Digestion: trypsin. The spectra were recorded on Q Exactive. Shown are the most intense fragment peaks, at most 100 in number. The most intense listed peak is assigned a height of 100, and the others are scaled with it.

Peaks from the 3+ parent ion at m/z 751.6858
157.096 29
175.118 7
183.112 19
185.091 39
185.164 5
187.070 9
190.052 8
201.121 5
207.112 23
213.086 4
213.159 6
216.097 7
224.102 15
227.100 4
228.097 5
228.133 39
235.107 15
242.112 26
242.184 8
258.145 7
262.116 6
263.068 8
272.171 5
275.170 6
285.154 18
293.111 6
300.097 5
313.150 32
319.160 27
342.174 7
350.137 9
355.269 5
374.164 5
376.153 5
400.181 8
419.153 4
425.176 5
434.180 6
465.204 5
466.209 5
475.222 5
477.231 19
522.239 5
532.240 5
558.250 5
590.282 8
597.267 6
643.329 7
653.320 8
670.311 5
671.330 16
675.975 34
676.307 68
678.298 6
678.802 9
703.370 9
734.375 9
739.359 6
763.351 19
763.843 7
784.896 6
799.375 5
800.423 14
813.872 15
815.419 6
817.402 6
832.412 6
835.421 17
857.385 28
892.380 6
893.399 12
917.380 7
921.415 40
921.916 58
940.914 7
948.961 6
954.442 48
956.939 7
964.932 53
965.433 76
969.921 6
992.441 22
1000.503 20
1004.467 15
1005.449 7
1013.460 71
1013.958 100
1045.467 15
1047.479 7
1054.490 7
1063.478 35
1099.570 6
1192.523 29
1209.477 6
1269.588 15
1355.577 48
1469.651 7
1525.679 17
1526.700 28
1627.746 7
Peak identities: int(SGA) = 216.097; int(PSG-H2O) = 224.102; b3 = 228.133; int(PSG) = 242.112; int(PSGA) = 313.150; y3 = 319.160; int(PSGAS) = 400.181; y4 = 434.180; int(IYEA) = 477.231; y9^2 = 532.240; y5 = 590.282; y19^3 = 675.975; y19^3 13C = 676.307; y11^2 = 678.298; y11^2 13C = 678.802; y6 = 703.370; y13^2 = 763.351; y14^2 = 813.872; y7 = 832.412; y15^2 = 857.385; y17^2 = 921.415; y17^2 13C = 921.916; y18^2 = 964.932; y18^2 13C = 965.433; y8 = 992.441; y19-H2O^2 = 1004.467; y19^2 = 1013.460; y19^2 13C = 1013.958; y9-H2O = 1045.467; y20-NH3^2 = 1054.490; y9 = 1063.478; y10 = 1192.523; y11 = 1355.577; y13 = 1525.679
Suggested sequence: GAVPSGASTGIYEAC(cam)ELRDGDK
Reliability: 0.99
Alternative assignments: none close
Mods: carbamidomethylation on C15
Elemental formula: C93H149N27O36S
Intensity explained: 61%
Bonds covered: 15 of 21
Stretches of unproven order: G1-V3, G6-A7, G10-I11, G20-K22